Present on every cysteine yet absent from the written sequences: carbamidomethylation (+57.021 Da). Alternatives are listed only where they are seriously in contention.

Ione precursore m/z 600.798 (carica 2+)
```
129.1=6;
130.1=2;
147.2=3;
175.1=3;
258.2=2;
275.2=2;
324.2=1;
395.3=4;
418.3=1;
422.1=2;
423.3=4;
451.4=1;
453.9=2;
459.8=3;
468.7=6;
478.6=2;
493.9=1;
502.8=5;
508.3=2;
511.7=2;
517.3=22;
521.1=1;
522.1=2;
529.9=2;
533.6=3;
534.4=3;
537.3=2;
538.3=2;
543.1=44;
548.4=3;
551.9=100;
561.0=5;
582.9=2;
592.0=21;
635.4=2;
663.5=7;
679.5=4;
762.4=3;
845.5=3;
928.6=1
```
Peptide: EPIYT[+79.9663]ELKK (confidence 0.25); ENSQPQELQK (confidence 0.15); EPIY[+79.9663]TELKK (confidence 0.10)
Precursor neutral mass: 1199.581 Da
Fragment assignments (best match): y1-H2O (129.1), y1 (147.2), y2 (275.2), y4 (517.3), precursor-H3PO4 2+ (551.9), precursor-H2O 2+ (592.0)

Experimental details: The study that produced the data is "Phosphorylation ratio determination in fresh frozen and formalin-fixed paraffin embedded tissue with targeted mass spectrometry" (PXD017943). Organism(s): Homo sapiens. Experimental condition: material: formalin-fixed paraffin-embedded brain tissue; clinical group: glioblastoma multiforme. Data acquired on Orbitrap Fusion Lumos. Low-resolution MS/MS; allow 0.5 m/z on fragment masses.